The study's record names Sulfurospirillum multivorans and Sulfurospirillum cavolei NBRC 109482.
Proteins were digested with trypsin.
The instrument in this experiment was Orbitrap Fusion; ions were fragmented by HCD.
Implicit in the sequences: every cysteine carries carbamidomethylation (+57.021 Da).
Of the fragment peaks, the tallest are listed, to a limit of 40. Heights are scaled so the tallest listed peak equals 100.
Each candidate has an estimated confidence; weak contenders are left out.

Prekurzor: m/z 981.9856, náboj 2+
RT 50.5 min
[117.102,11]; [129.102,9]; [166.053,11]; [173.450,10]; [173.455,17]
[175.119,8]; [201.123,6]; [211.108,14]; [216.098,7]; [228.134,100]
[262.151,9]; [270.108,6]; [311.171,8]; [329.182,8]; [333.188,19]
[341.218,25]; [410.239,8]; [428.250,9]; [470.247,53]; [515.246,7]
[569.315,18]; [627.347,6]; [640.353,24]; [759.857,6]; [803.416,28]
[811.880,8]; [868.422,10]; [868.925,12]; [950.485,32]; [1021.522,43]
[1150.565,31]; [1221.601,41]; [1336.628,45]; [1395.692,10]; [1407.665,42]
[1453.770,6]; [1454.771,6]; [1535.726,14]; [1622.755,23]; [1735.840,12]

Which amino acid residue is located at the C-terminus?
R = arginine.

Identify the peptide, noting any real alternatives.
VQLSQADAEAFYAVHASR [99%]

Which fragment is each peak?
b2 228.134, y4 470.247, y12 1336.628, y9 1021.522, y13 1407.665, y11 1221.601, y8 950.485, y10 1150.565, y7 803.416, b3 341.218, y6 640.353, y15 1622.755, y3 333.188, y5 569.315, b2-NH3 211.108, y14 1535.726, y16 1735.840, y16 2+ 13C 868.925, y16 2+ 868.422, b4 428.250, y2 262.151, int. QLS 329.182, int. QLS-H2O 311.171, y1 175.119, b4-H2O 410.239, y15 2+ 811.880, int. SQ 216.098, b6 627.347, y14-NH3 2+ 759.857, int. LS 201.123

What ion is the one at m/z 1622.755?
The peak at m/z 1622.755 is assigned to y15, which represents the last 15 residues (SQADAEAFYAVHASR), charge 1+.

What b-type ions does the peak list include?
b2, b3, b4 and b6.